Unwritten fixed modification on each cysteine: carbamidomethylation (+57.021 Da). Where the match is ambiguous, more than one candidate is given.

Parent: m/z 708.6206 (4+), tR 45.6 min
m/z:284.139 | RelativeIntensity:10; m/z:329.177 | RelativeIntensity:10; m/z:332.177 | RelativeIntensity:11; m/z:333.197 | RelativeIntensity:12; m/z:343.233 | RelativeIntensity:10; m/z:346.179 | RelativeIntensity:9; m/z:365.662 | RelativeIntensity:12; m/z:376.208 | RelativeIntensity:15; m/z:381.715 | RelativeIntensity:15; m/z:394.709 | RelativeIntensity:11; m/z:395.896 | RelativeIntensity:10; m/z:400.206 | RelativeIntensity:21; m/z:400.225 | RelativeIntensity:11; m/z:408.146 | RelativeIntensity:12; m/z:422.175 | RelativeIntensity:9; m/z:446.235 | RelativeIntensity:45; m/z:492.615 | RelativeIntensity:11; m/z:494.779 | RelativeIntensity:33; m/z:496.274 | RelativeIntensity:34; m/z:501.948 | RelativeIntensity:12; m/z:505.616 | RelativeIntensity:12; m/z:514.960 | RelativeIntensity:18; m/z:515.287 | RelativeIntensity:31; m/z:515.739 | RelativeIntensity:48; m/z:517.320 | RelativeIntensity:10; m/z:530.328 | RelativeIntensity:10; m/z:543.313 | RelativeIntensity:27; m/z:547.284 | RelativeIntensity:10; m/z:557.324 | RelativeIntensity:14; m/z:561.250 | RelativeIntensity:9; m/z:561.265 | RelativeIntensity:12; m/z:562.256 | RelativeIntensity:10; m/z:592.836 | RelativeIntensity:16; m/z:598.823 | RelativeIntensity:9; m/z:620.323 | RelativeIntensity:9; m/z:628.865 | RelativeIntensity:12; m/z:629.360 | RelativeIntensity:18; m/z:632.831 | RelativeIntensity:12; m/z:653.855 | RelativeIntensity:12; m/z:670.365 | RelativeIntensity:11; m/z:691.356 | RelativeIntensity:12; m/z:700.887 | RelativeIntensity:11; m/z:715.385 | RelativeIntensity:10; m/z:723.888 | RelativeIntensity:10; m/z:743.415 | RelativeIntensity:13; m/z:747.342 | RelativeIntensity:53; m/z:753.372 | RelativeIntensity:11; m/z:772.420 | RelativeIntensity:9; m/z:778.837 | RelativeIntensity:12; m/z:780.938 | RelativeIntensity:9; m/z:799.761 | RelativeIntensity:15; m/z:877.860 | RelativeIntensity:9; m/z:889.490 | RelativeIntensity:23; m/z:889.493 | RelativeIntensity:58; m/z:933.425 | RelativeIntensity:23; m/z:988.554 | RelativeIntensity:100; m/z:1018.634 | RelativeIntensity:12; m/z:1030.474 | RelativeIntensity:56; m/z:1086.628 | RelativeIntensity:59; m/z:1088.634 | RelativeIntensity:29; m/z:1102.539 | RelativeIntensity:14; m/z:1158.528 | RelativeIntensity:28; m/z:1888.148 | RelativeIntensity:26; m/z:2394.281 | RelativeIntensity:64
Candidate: AAKPDHAVVVVPAFTGLGAPWWDAEAR, firm
Modifications: none
Calculated mass: 2830.4555 Da
Precursor error: -0.8 ppm
Backbone bonds with an ion: 13 of 26
Protein's organism: Caulobacter vibrioides
Precursor neutral mass: 2830.453 Da
Order taken from the database: A1-H6, V11-P12, A13-T15, G18-A19, A24-R27
What each peak is:
y4 446.24
y5 561.27
y6 747.34
y7 933.43
y8 1030.47
y8^2 515.74
y10 1158.53
b6 620.32
b7 691.36
b7^2 346.18
b9 889.49
b10 988.55
b10^2 494.78
b12^2 592.84
b15^3 501.95
b16^2 780.94
y6-NH3^2 365.66
b8-H2O 772.42
b15-H2O^2 743.42
internal PW 284.14

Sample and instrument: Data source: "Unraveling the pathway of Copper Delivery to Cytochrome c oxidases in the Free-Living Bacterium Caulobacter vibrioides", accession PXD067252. Species sampled: Caulobacter vibrioides NA1000. Recorded for this sample: strain: NA1000; material: whole cells. Protein digestion was performed with trypsin. MS/MS acquired on timsTOF Pro.